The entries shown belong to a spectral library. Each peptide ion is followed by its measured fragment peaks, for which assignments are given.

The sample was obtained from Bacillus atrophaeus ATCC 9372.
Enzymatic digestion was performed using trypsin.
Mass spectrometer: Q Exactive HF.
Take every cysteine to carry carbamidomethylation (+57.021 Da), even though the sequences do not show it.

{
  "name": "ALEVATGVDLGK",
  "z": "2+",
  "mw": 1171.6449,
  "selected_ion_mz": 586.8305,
  "peakList": [[84.081,2,"imm. K-NH3"],[86.097,33,"imm. L/I"],[102.055,7,"imm. E"],[118.145,2],[129.102,5,"y1-H2O"],[145.096,2,"AT-CO internal"],[147.113,2,"y1"],[157.133,100,"a2"],[173.092,2,"AT internal"],[183.112,6],[185.128,88,"b2"],[201.088,2],[201.123,12,"EV-CO internal"],[204.134,14,"y2"],[211.107,2,"EV-H2O internal"],[215.138,3,"LE-CO internal"],[229.118,6,"EV internal"],[243.133,8,"LE internal"],[272.123,3,"GVD internal"],[282.144,5,"EVA-H2O internal"],[286.177,3,"a3"],[300.157,3,"EVA internal"],[301.187,2],[314.170,44,"b3"],[317.218,23,"y3"],[342.204,3,"LEV internal"],[355.158,2],[357.216,2],[365.183,3],[367.234,2],[371.709,2,"y8-H2O(2+)"],[373.170,7,"TGVD internal"],[383.193,2],[385.205,5,"GVDL internal"],[413.240,6,"b4"],[415.217,2,"y4-NH3"],[426.199,4],[432.245,17,"y4"],[440.215,2],[444.208,5],[468.241,2],[476.761,4],[486.256,4,"y10-NH3(2+)"],[525.267,2],[529.300,2],[531.311,5,"y5"],[539.282,3],[543.276,3],[556.299,2],[557.294,3],[636.301,2],[638.343,2],[671.370,3,"y7-H2O"],[689.380,42,"y7"],[742.404,8,"y8-H2O"],[759.223,2],[760.419,65,"y8"],[767.381,2],[841.475,4,"y9-H2O"],[859.487,35,"y9"],[952.512,2],[970.527,8,"y10-H2O"],[988.528,24,"y10"],[1124.845,2]]
}
How sure: secure

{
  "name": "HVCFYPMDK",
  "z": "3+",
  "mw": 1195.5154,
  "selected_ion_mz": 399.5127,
  "peakList": [[84.045,13],[84.081,27,"imm. K-NH3"],[85.377,8],[86.097,47],[92.017,8],[98.984,17],[104.053,10,"imm. M"],[110.071,29,"imm. H"],[119.049,8],[120.081,42,"imm. F"],[129.102,34,"y1-H2O"],[130.086,13,"y1-NH3"],[136.076,100,"imm. Y"],[147.113,18,"y1"],[175.015,16],[178.053,8],[185.612,9],[201.105,9],[205.434,7],[209.139,9,"a2"],[210.952,9],[237.135,17,"b2"],[246.881,8],[249.012,8],[262.139,22,"y2"],[288.145,24],[294.519,25],[338.356,10],[344.125,16,"PMD internal"],[369.695,16],[379.154,10,"b3-H2O"],[381.890,9],[389.178,16],[393.178,10,"y3"],[394.170,8],[397.165,25,"b3"],[490.233,37,"y4"],[516.234,11],[544.237,16,"b4"],[639.586,9],[1141.719,7]]
}
How sure: secure